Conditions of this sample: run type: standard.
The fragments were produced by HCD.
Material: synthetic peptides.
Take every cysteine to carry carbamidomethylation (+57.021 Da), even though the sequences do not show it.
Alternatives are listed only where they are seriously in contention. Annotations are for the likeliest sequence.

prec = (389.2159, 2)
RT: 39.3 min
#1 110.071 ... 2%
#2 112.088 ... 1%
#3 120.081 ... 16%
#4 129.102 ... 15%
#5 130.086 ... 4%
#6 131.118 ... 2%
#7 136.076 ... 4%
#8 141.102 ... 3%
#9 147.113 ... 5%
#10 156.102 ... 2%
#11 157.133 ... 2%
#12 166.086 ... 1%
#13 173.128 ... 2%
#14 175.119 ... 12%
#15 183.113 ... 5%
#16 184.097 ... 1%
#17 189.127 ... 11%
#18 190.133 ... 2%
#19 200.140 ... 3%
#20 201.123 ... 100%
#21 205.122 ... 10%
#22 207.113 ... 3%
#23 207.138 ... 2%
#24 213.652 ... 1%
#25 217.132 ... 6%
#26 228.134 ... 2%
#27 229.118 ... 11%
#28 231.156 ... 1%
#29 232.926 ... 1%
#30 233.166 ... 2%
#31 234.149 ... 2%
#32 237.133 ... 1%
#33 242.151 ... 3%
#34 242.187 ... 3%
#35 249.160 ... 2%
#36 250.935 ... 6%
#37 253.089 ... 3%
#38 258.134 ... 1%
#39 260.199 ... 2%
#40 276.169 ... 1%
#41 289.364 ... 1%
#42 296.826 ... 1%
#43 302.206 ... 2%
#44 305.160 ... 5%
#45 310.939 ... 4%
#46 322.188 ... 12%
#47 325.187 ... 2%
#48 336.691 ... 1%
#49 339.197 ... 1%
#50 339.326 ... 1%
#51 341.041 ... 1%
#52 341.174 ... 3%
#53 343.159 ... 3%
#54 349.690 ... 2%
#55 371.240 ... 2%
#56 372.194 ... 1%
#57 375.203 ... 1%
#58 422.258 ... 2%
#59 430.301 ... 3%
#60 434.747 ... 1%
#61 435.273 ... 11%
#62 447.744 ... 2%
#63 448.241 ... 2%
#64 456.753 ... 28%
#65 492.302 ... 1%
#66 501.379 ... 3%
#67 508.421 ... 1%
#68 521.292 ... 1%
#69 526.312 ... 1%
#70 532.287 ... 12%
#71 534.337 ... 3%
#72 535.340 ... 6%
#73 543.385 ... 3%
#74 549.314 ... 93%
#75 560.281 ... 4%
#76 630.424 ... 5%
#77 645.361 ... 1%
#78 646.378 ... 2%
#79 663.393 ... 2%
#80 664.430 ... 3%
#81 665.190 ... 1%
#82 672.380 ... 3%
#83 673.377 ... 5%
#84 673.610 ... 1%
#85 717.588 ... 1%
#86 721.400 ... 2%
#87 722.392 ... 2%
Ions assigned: {"201.123": "a2", "549.314": "y4", "120.081": "imm F", "322.188": "y2", "175.119": "y1", "532.287": "y4-NH3", "435.273": "y3", "229.118": "b2", "305.160": "y2-NH3", "343.159": "b3", "200.140": "int. IN-CO", "228.134": "int. IN", "375.203": "int. NIF", "645.361": "y5-NH3", "112.088": "imm R-NH3"}
Matches: {"DINIFR": "more likely than not, 65%"}